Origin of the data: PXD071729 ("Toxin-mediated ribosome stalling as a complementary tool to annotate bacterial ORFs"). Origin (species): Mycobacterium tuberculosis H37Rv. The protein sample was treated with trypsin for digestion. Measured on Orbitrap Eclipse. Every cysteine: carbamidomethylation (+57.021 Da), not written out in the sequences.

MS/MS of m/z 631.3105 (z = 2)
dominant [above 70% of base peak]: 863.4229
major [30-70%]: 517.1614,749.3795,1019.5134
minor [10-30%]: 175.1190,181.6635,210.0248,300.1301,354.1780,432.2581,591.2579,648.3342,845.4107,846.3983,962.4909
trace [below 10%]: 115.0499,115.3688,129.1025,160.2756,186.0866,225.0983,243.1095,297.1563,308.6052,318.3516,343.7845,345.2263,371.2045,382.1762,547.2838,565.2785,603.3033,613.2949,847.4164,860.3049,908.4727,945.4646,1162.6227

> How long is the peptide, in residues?
It contains 13 residues.

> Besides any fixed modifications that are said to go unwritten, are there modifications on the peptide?
No, none to report.

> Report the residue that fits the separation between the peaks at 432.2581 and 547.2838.
For a gap of 115.0257, the match is aspartate (D), with residue mass 115.0269.

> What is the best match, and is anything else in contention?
{"GGQGVNTTDSAVR": 0.99}

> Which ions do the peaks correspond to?
y8 (863.4229), y10 (1019.5134), y7 (749.3795), y4 (432.2581), y6 (648.3342), y8-NH3 (846.3983), b4 (300.1301), y9 (962.4909), y1 (175.1190), y8-H2O (845.4107), y11-H2O++ (565.2785), y5 (547.2838), b5-NH3 (382.1762), b3 (243.1095), y3 (345.2263), y9-NH3 (945.4646), b2 (115.0499), int(GQ) (186.0866), b3-H2O (225.0983)

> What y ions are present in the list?
y1, y3, y4, y5, y6, y7, y8, y9 and y10.

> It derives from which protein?
Peptide chain release factor 1 (prfA, P9WHG3), residues 234 to 246.

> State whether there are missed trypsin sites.
Zero.